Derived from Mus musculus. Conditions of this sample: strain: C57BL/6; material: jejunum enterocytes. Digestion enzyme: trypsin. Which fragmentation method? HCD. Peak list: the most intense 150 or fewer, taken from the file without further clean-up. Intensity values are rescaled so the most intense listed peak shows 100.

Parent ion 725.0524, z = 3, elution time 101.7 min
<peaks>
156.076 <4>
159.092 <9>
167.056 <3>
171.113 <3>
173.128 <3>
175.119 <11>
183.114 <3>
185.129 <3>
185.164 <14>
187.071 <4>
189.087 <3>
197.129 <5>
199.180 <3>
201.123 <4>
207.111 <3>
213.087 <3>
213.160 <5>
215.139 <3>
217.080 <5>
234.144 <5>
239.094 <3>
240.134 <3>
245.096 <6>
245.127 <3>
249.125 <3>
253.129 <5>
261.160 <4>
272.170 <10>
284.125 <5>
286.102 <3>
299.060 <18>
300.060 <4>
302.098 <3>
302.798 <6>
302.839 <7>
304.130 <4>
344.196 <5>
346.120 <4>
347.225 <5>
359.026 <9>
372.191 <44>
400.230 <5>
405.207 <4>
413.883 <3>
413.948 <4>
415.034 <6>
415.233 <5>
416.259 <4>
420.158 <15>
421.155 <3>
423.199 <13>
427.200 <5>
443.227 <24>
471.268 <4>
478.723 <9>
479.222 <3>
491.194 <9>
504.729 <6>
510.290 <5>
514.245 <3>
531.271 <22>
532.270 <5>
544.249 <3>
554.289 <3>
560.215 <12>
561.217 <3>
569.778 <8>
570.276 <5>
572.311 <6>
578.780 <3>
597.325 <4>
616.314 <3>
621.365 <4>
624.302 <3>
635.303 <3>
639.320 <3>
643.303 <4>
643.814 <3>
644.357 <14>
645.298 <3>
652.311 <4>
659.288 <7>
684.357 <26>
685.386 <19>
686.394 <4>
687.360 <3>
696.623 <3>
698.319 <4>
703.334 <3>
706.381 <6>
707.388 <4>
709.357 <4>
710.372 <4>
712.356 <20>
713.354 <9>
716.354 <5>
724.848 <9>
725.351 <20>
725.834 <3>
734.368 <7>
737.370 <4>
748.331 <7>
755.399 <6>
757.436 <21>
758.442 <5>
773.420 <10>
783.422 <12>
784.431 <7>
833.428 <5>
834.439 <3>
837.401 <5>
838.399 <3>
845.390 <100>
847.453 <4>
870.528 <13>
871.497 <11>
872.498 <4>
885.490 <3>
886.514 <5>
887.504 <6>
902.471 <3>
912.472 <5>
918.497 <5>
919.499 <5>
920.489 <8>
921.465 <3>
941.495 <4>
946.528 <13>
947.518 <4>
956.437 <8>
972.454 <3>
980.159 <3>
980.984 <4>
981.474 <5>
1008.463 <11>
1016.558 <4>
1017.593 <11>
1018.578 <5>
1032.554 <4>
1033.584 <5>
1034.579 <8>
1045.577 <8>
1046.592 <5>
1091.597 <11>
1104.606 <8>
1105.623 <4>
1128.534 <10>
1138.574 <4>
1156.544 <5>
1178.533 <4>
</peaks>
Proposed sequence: RPAC[+57.0215]GGLPM[+15.9949]ISFLILPMQR, probability 99%
Molecular formula: C96H161N27O24S3; Calculated monoisotopic mass: 2172.1370 Da; Precursor error: -0.7 ppm; Explained intensity: 21%; Bond coverage: 10 of 18; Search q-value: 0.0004; Protein: Rho guanine nucleotide exchange factor 16 (Arhgef16, Q3U5C8); Position in protein: 412-430; Organism: Mus musculus
Peak assignments: y1 at 175.119 | b8++ at 405.207 | b9++ at 478.723 | b9++ isotope at 479.222 | y4-NH3 at 514.245 | y4 at 531.271 | y4 isotope at 532.270 | b11-H2O++ at 569.778 | b11-H2O++ isotope at 570.276 | b11++ at 578.780 | b12-H2O++ at 643.303 | b12-NH3++ at 643.814 | y5 at 644.357 | b12++ at 652.311 | a7 at 684.357 | b7 at 712.356 | b7 isotope at 713.354 | y6 at 757.436 | y6 isotope at 758.442 | y7 at 870.528 | b9 at 956.437 | y8 at 1017.593 | y9 at 1104.606 | b11 at 1156.544